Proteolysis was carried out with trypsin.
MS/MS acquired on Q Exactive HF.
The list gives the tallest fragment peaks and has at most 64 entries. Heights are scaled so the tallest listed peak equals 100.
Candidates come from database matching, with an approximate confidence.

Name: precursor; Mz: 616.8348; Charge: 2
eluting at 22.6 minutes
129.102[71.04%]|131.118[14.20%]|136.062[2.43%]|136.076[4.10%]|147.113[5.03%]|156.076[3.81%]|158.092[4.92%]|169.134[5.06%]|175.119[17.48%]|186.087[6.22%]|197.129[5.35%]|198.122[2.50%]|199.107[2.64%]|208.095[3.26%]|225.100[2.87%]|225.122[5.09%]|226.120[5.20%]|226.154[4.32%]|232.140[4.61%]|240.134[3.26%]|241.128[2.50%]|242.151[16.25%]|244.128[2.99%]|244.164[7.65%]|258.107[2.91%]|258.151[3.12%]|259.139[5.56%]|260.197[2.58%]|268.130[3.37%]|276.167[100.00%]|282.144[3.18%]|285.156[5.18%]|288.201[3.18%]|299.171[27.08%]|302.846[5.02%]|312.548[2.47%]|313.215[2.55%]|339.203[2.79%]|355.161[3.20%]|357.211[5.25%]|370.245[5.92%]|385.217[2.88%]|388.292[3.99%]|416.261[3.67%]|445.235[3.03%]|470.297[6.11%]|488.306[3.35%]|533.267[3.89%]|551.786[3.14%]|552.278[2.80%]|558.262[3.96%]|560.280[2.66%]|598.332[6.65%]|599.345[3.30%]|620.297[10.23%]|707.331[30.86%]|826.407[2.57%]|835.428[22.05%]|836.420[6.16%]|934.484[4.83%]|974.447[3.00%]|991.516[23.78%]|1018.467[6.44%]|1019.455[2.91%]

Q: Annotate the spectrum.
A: 158.09 y(1)-NH3; 175.12 y(1); 186.09 int. QG; 225.12 b(2)-NH3; 242.15 b(2); 258.11 int. AAD; 259.14 y(2)-NH3; 276.17 y(2); 282.14 b(3)-NH3; 285.16 int. QGV; 299.17 b(3); 533.27 y(5); 620.30 y(6); 707.33 y(7); 835.43 y(8); 991.52 y(10)

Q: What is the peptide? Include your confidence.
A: IQGVKSSAADTR, 0.85; else LQGVKSSAADTR, 0.10

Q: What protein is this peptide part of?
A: Hydrophobic surface binding protein A-domain-containing protein (ALT_0314, A0AAN6BRX2, Aspergillus lentulus), residues 63 to 74; the same sequence is also encoded elsewhere (other genes: 1).

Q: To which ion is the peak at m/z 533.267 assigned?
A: The peak at m/z 533.267 comes from y(5), that is, the last 5 residues (AADTR), charge 1+.

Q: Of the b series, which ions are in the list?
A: b2 and b3.

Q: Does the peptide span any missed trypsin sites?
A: 1 altogether: after K5.